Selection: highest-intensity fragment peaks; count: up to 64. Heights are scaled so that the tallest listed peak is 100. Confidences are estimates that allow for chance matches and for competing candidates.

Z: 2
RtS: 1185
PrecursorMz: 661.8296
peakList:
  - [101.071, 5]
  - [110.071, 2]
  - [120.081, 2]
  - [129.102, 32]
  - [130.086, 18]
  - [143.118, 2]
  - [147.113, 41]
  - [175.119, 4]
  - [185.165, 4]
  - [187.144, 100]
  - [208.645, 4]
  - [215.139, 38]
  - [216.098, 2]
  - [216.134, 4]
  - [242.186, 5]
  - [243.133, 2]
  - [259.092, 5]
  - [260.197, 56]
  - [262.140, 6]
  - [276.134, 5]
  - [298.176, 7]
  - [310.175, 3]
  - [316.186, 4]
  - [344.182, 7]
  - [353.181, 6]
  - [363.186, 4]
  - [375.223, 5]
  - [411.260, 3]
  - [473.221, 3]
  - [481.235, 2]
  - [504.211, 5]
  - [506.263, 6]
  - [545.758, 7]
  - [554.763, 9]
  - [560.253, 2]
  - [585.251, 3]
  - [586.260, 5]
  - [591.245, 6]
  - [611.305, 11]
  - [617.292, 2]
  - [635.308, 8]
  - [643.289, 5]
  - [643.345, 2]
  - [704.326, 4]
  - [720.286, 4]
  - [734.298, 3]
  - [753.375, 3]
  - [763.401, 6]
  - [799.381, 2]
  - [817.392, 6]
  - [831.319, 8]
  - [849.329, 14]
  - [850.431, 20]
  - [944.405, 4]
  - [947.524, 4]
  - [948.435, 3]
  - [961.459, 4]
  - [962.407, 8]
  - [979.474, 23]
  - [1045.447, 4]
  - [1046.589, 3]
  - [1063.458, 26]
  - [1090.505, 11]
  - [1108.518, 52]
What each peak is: y1 = 147.11 | y2 = 260.20 | y3 = 375.22 | y4 = 506.26 | y5 = 635.31 | y6 = 763.40 | y7 = 850.43 | y8 = 979.47 | y9 = 1108.52 | y9 2+ = 554.76 | y10 2+ = 611.31 | b2 = 215.14 | b3 = 344.18 | b4 = 473.22 | b5 = 560.25 | b7 = 817.39 | b8 = 948.44 | b9 = 1063.46 | y1-H2O = 129.10 | y1-NH3 = 130.09 | y2-H2O = 242.19 | y5-H2O = 617.29 | y8-H2O = 961.46 | y8-H2O 2+ = 481.24 | y9-H2O = 1090.51 | y9-H2O 2+ = 545.76 | b7-H2O = 799.38 | b9-H2O = 1045.45 | a2 = 187.14 | a3 = 316.19 | internal SK = 216.13 | internal LE = 243.13 | internal EE = 259.09 | internal KEMD = 504.21
Best candidate: TLEESKEMDIK
Conf.: 0.99
Precursor error: +0.8 ppm
Intensity explained: 80%
Cleavages seen: 10 of 10
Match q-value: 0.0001
Protein: E3 ubiquitin-protein ligase HUWE1 (HUWE1, Q7Z6Z7)
Position in protein: 1703-1713
Protein's organism: Homo sapiens
Measured neutral mass: 1321.645 Da
Stretches of unproven order: none

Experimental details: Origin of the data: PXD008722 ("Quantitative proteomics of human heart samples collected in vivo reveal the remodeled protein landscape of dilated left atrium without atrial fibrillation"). The biological material was derived from Homo sapiens. Sample conditions: material: right atrium biopsy; clinical group: mitral valve regurgitation; fraction: 7. Digestion: trypsin. Measured on Q Exactive (HCD).